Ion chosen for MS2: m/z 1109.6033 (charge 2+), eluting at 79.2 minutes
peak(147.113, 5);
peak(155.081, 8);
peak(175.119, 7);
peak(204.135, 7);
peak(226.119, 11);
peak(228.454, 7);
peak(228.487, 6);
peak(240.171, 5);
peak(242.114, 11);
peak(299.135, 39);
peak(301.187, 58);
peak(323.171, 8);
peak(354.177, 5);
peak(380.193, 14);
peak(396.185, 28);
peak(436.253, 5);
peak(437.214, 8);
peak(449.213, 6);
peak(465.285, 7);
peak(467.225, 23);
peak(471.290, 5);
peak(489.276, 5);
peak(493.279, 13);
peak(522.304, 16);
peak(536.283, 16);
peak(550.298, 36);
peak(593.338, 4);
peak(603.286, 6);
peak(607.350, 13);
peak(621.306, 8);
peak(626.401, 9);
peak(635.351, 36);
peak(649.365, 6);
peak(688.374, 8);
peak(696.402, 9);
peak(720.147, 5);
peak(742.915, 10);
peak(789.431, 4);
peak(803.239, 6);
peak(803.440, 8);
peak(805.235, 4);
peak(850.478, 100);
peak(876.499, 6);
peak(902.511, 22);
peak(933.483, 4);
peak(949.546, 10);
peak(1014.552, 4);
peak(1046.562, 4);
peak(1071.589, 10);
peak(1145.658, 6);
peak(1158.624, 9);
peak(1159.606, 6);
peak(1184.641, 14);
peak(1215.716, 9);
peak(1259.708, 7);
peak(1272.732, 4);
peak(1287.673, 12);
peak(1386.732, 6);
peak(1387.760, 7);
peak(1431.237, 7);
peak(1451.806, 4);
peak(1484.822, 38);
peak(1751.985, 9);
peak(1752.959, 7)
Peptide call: [Acetyl]-AGAGPAPGLPGAGGPVVPGPGAGIPGK (prob. 99%)
Modifications: acetylation on the N-terminus; Chemical formula: C100H160N28O29; Calculated monoisotopic mass: 2217.1906 Da; Matched intensity: 59%; Bonds covered: 16 of 26; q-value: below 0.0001; Protein: RNA-binding protein 42 (RBM42, Q9BTD8); Precursor neutral mass: 2217.192 Da; Order taken from the database: A1-A3, P7-G8, G11-A12, P15-V16, P18-G19, P20-A22, G23-I24
Peak labels:
peak(147.113, 5) [y(1)];
peak(155.081, 8) [internal-GP];
peak(175.119, 7) [none];
peak(204.135, 7) [y(2)];
peak(226.119, 11) [internal-AGP];
peak(228.454, 7) [none];
peak(228.487, 6) [none];
peak(240.171, 5) [none];
peak(242.114, 11) [b(3)];
peak(299.135, 39) [b(4)];
peak(301.187, 58) [y(3)];
peak(323.171, 8) [internal-GPAP];
peak(354.177, 5) [none];
peak(380.193, 14) [internal-PGPGA];
peak(396.185, 28) [b(5)];
peak(436.253, 5) [internal-PAPGL];
peak(437.214, 8) [internal-PGAGGP];
peak(449.213, 6) [b(6)-H2O];
peak(465.285, 7) [none];
peak(467.225, 23) [b(6)];
peak(471.290, 5) [y(5)];
peak(489.276, 5) [none];
peak(493.279, 13) [internal-PGLPGA];
peak(522.304, 16) [none];
peak(536.283, 16) [none];
peak(550.298, 36) [none];
peak(593.338, 4) [y(14)-NH3^2+];
peak(603.286, 6) [b(8)-H2O];
peak(607.350, 13) [none];
peak(621.306, 8) [b(8)];
peak(626.401, 9) [none];
peak(635.351, 36) [none];
peak(649.365, 6) [none];
peak(688.374, 8) [none];
peak(696.402, 9) [y(8)];
peak(720.147, 5) [none];
peak(742.915, 10) [y(18)^2+];
peak(789.431, 4) [none];
peak(803.239, 6) [none];
peak(803.440, 8) [none];
peak(805.235, 4) [none];
peak(850.478, 100) [y(10)];
peak(876.499, 6) [y(21)^2+];
peak(902.511, 22) [none];
peak(933.483, 4) [none];
peak(949.546, 10) [y(11)];
peak(1014.552, 4) [none];
peak(1046.562, 4) [none];
peak(1071.589, 10) [none];
peak(1145.658, 6) [y(13)];
peak(1158.624, 9) [none];
peak(1159.606, 6) [none];
peak(1184.641, 14) [none];
peak(1215.716, 9) [none];
peak(1259.708, 7) [y(15)];
peak(1272.732, 4) [none];
peak(1287.673, 12) [none];
peak(1386.732, 6) [none];
peak(1387.760, 7) [y(17)];
peak(1431.237, 7) [none];
peak(1451.806, 4) [none];
peak(1484.822, 38) [y(18)];
peak(1751.985, 9) [y(21)];
peak(1752.959, 7) [none]

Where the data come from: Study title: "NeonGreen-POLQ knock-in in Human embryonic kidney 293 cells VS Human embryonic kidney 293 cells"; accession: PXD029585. Origin (species): Homo sapiens. Proteolysis was carried out with trypsin. MS/MS on Orbitrap Exploris 480, fragmentation by HCD.